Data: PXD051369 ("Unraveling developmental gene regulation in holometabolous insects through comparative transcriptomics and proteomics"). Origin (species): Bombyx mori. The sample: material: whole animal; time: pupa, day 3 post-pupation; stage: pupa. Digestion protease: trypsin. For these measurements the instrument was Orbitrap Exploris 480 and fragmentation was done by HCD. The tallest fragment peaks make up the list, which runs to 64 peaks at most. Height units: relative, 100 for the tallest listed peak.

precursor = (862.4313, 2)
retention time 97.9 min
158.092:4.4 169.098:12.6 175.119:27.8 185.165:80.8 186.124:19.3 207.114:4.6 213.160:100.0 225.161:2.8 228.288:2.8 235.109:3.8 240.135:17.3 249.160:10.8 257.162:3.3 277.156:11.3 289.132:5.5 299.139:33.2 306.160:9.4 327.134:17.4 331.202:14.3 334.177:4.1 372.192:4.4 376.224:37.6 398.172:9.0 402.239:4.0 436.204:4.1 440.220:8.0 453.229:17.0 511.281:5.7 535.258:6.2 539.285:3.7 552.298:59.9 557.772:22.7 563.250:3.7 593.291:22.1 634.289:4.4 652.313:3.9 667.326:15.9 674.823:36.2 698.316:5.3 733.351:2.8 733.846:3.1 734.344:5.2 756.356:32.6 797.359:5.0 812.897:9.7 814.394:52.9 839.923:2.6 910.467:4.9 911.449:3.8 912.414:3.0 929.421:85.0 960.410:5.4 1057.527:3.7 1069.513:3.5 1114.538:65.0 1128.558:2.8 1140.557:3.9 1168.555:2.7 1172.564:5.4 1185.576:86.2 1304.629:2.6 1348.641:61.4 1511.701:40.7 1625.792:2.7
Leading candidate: VLYYAK[+57.0215]DFDVFMR
Estimated confidence: very likely, 90%
PTMs: carbamidomethylation on K6
Elemental formula: C82H118N18O21S
Monoisotopic mass: 1722.8440 Da
Explained intensity: 87%
Fragment ions:
158.092:4.4 [y1-NH3] 169.098:12.6 [none] 175.119:27.8 [y1] 185.165:80.8 [a2] 186.124:19.3 [none] 207.114:4.6 [internal YA-CO] 213.160:100.0 [b2] 225.161:2.8 [none] 228.288:2.8 [none] 235.109:3.8 [internal YA] 240.135:17.3 [none] 249.160:10.8 [internal LY-CO] 257.162:3.3 [internal AK[+57.0215]] 277.156:11.3 [internal LY] 289.132:5.5 [y2-NH3] 299.139:33.2 [internal YY-CO] 306.160:9.4 [y2] 327.134:17.4 [internal YY] 331.202:14.3 [none] 334.177:4.1 [none] 372.192:4.4 [internal AK[+57.0215]D] 376.224:37.6 [b3] 398.172:9.0 [internal YYA] 402.239:4.0 [none] 436.204:4.1 [y3-NH3] 440.220:8.0 [internal LYY] 453.229:17.0 [y3] 511.281:5.7 [none] 535.258:6.2 [none] 539.285:3.7 [b4] 552.298:59.9 [y4] 557.772:22.7 [y8^2+] 563.250:3.7 [internal K[+57.0215]DFD] 593.291:22.1 [y9^2+] 634.289:4.4 [none] 652.313:3.9 [none] 667.326:15.9 [y5] 674.823:36.2 [y10^2+] 698.316:5.3 [none] 733.351:2.8 [none] 733.846:3.1 [none] 734.344:5.2 [none] 756.356:32.6 [y11^2+] 797.359:5.0 [none] 812.897:9.7 [y12^2+] 814.394:52.9 [y6] 839.923:2.6 [none] 910.467:4.9 [b7] 911.449:3.8 [none] 912.414:3.0 [none] 929.421:85.0 [y7] 960.410:5.4 [none] 1057.527:3.7 [none] 1069.513:3.5 [none] 1114.538:65.0 [y8] 1128.558:2.8 [none] 1140.557:3.9 [none] 1168.555:2.7 [y9-NH3] 1172.564:5.4 [b9] 1185.576:86.2 [y9] 1304.629:2.6 [none] 1348.641:61.4 [y10] 1511.701:40.7 [y11] 1625.792:2.7 [none]